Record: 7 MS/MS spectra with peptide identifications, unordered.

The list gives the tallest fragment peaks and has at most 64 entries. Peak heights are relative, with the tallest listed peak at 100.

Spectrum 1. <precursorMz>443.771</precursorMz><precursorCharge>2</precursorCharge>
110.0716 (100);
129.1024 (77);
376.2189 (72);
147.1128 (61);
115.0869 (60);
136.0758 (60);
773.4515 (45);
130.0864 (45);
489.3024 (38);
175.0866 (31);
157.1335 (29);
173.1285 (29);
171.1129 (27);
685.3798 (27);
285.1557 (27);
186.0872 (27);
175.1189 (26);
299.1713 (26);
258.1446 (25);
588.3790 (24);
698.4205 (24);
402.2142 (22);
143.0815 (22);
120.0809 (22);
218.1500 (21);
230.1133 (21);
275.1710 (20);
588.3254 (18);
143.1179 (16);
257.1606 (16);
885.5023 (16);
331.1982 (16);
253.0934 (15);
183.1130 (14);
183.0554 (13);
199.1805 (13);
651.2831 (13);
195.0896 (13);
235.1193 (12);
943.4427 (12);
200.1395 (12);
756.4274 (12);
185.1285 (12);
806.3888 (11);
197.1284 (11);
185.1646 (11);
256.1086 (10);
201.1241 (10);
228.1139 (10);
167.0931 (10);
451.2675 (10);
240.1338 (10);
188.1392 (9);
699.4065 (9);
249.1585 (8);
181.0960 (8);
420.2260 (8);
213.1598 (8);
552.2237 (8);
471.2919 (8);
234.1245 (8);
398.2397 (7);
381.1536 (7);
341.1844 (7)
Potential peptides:
1. LGQVLTQK	0.99
Explained peaks:
y1: 147.1128
y2: 275.1710
y3: 376.2189
y4: 489.3024
y7: 773.4515
b2: 171.1129
b3: 299.1713
b4: 398.2397
y1-H2O: 129.1024
y1-NH3: 130.0864
y2-H2O: 257.1606
y2-NH3: 258.1446
y4-H2O: 471.2919
y6-H2O: 698.4205
y6-NH3: 699.4065
y7-NH3: 756.4274
a2: 143.1179
GQV internal: 285.1557

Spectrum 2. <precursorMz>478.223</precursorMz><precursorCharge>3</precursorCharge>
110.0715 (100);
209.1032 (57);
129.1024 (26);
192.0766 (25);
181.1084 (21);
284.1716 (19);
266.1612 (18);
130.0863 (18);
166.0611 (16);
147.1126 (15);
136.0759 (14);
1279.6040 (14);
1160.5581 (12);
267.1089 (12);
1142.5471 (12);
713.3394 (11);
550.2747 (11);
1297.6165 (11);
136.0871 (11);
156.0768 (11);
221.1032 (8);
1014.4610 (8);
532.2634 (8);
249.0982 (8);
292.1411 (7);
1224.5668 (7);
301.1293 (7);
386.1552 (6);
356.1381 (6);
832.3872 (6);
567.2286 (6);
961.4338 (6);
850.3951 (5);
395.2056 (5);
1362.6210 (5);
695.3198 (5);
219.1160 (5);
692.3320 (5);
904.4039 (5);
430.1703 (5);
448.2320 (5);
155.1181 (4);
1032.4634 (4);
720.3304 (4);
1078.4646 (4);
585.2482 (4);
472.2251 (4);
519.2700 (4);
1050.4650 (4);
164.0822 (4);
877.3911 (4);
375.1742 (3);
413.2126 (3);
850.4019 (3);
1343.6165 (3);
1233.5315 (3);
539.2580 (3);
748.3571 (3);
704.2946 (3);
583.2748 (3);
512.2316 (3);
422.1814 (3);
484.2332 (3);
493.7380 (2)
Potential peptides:
1. AHM(ox)VQHYHEHK	0.99
Explained peaks:
y1: 147.1126
y2: 284.1716
y3: 413.2126
y4: 550.2747
y5: 713.3394
y6: 850.3951
y8++: 539.2580
y9: 1224.5668
b2: 209.1032
b3: 356.1381
b5: 583.2748
b5++: 292.1411
b6: 720.3304
y1-H2O: 129.1024
y1-NH3: 130.0863
y2-H2O: 266.1612
y3-H2O: 395.2056
y4-H2O: 532.2634
y5-H2O: 695.3198
y6-H2O: 832.3872
y7-NH3: 961.4338
y9-CH4SO: 1160.5581
y10-CH4SO: 1297.6165
y10-H2O: 1343.6165
b5-CH4SO: 519.2700
a2: 181.1084
a6: 692.3320
prec-H2O+++: 472.2251
HE-H2O internal: 249.0982
HE internal: 267.1089
HY internal: 301.1293
YHE internal: 430.1703
HM(ox)VQ internal: 512.2316
HYHE internal: 567.2286
imm H: 110.0715
imm Y: 136.0759

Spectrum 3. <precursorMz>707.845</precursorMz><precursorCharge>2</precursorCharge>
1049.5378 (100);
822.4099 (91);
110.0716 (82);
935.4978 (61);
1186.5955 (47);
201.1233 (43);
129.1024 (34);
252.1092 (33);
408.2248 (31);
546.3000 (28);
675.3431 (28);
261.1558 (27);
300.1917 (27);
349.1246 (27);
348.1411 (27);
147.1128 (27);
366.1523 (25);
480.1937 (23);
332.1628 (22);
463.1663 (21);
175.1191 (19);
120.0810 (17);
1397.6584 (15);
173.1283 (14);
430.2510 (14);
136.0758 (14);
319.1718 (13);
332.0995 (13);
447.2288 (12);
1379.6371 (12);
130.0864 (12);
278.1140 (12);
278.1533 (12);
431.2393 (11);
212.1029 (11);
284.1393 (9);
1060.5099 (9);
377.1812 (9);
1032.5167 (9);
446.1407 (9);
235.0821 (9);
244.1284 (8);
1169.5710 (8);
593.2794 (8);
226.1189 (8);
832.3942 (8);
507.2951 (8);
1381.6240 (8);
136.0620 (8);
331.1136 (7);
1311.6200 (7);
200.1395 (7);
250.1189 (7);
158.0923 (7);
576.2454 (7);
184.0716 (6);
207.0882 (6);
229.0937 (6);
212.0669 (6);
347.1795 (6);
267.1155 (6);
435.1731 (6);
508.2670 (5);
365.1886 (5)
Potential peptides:
1. NNHNIFEVQSGR	0.99
Explained peaks:
y1: 175.1191
y3: 319.1718
y4: 447.2288
y5: 546.3000
y6: 675.3431
y7: 822.4099
y8: 935.4978
y9: 1049.5378
y10: 1186.5955
b2: 229.0937
b3: 366.1523
b4: 480.1937
b5: 593.2794
y1-NH3: 158.0923
y9-NH3: 1032.5167
y10-NH3: 1169.5710
b2-NH3: 212.0669
b3-H2O: 348.1411
b3-NH3: 349.1246
b4-NH3: 463.1663
NH internal: 252.1092
imm H: 110.0716
imm F: 120.0810

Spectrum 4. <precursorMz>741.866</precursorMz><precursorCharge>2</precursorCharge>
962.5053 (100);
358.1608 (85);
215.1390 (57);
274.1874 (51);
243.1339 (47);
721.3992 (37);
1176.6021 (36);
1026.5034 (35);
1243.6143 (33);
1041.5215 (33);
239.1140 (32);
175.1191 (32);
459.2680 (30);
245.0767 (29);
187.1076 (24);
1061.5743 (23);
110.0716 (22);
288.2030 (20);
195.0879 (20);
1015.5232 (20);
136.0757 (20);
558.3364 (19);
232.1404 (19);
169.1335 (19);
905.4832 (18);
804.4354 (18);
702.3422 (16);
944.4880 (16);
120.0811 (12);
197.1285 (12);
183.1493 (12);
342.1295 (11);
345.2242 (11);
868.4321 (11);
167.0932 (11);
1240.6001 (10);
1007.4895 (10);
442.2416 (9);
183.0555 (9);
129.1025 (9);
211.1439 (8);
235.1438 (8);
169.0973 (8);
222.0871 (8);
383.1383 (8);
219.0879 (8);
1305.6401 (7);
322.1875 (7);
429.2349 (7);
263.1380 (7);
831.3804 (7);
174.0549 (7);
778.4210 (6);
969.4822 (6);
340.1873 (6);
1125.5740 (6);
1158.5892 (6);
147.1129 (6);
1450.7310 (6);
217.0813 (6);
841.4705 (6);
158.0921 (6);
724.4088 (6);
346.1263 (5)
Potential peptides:
1. IEDVGTM(ox)YVNLGR	0.99
Explained peaks:
y1: 175.1191
y2: 232.1404
y3: 345.2242
y4: 459.2680
y5: 558.3364
y6: 721.3992
y7: 868.4321
y8: 969.4822
y9: 1026.5034
y10: 1125.5740
y11: 1240.6001
b2: 243.1339
b3: 358.1608
y1-NH3: 158.0921
y4-NH3: 442.2416
y7-CH4SO: 804.4354
y8-CH4SO: 905.4832
y9-CH4SO: 962.5053
y10-CH4SO: 1061.5743
y11-CH4SO: 1176.6021
y12-CH4SO: 1305.6401
a2: 215.1390
imm Y: 136.0757

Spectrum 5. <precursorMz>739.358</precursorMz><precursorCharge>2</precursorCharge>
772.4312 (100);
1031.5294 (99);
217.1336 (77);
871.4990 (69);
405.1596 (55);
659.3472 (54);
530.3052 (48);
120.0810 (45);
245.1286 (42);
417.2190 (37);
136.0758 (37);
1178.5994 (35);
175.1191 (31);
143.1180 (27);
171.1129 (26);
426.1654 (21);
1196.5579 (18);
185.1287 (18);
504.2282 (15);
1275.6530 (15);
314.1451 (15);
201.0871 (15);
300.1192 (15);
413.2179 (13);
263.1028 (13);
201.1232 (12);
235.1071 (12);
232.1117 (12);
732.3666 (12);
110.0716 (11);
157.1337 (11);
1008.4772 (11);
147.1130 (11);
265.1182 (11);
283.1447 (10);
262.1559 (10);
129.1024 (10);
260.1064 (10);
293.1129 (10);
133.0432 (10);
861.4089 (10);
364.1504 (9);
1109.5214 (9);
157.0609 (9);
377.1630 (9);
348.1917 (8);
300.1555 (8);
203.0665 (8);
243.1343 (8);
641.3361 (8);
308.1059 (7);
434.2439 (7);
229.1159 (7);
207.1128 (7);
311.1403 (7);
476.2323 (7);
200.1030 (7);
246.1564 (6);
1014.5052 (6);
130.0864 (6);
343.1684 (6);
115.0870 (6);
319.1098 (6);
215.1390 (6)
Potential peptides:
1. SDPFC(cam)VLELGNAR	0.99
Explained peaks:
y1: 175.1191
y2: 246.1564
y4: 417.2190
y5: 530.3052
y6: 659.3472
y7: 772.4312
y8: 871.4990
y9: 1031.5294
y10: 1178.5994
y11: 1275.6530
b2: 203.0665
b3: 300.1192
y6-H2O: 641.3361
y9-NH3: 1014.5052
LG-CO internal: 143.1180
LG internal: 171.1129
LE-CO internal: 215.1390
PF-CO internal: 217.1336
C(cam)V-CO internal: 232.1117
LE internal: 243.1343
PF internal: 245.1286
C(cam)V internal: 260.1064
ELG internal: 300.1555
FC(cam) internal: 308.1059
PFC(cam) internal: 405.1596
PFC(cam)V internal: 504.2282
imm F: 120.0810
imm C(cam): 133.0432

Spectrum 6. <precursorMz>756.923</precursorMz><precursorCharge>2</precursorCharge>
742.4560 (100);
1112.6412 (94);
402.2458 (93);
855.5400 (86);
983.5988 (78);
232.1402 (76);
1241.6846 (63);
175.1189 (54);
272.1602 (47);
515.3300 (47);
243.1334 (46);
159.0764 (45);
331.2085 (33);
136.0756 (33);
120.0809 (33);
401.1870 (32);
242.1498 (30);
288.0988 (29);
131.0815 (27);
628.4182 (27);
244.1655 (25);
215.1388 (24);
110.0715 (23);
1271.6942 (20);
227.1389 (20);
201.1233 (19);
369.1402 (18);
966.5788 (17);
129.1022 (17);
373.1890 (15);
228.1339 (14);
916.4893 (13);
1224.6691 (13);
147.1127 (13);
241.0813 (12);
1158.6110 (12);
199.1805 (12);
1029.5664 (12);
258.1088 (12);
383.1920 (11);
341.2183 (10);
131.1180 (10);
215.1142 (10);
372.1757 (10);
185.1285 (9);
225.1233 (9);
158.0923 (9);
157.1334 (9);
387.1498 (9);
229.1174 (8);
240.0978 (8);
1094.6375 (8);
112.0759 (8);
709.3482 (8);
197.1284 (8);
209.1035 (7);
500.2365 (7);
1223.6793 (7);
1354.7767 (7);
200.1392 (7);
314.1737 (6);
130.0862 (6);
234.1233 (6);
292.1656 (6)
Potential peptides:
1. SALEEQLNLIAVGR	0.99
Explained peaks:
y1: 175.1189
y2: 232.1402
y3: 331.2085
y4: 402.2458
y5: 515.3300
y6: 628.4182
y7: 742.4560
y8: 855.5400
y9: 983.5988
y10: 1112.6412
y11: 1241.6846
y12: 1354.7767
b2: 159.0764
b3: 272.1602
y1-NH3: 158.0923
y2-NH3: 215.1142
y9-NH3: 966.5788
y10-H2O: 1094.6375
y11-H2O: 1223.6793
b4-H2O: 383.1920
a2: 131.0815
a3: 244.1655
AL-CO internal: 157.1334
AL internal: 185.1285
LN-CO internal: 200.1392
LE-CO internal: 215.1388
LE-H2O internal: 225.1233
LN internal: 228.1339
EQ-H2O internal: 240.0978
QL internal: 242.1498
LE internal: 243.1334
EQ internal: 258.1088
ALE internal: 314.1737
LNL internal: 341.2183
EEQ-H2O internal: 369.1402
LEE internal: 372.1757
EEQ internal: 387.1498
LEEQ internal: 500.2365

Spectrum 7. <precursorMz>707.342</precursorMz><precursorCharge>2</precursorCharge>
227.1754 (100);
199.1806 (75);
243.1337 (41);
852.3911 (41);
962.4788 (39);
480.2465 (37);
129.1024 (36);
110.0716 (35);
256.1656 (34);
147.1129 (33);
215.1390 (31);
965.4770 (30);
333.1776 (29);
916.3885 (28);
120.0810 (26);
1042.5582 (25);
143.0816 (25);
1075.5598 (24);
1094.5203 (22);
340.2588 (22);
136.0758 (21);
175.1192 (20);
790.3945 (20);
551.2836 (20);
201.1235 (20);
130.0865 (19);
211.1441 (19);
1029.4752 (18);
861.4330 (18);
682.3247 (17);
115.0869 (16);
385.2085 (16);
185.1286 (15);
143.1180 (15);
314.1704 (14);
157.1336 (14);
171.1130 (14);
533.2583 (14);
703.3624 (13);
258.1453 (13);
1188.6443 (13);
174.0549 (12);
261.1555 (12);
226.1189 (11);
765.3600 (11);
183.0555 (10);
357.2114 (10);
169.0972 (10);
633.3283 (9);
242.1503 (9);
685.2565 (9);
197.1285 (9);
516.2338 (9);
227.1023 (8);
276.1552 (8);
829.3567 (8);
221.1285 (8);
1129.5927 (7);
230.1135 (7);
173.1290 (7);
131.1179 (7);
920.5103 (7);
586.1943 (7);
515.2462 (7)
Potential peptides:
1. AALELSM(ox)MAFGEK	0.98
Explained peaks:
y1: 147.1129
y2: 276.1552
y3: 333.1776
y4: 480.2465
y5: 551.2836
y6: 682.3247
y7: 829.3567
y8: 916.3885
y9: 1029.4752
y9++: 515.2462
b2: 143.0816
b3: 256.1656
b4: 385.2085
y1-H2O: 129.1024
y1-NH3: 130.0865
y2-H2O: 258.1453
y7-CH4SO: 765.3600
y8-CH4SO: 852.3911
y9-CH4SO: 965.4770
y10-CH4SO: 1094.5203
a2: 115.0869
a4: 357.2114
ALE internal: 314.1704
imm F: 120.0810

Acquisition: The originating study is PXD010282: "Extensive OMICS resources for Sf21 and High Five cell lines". Species listed for the study: Spodoptera frugiperda and Trichoplusia ni. Protein cleavage by trypsin. Fragment m/z values are singly charged equivalents where a charge could be assigned, and as recorded otherwise.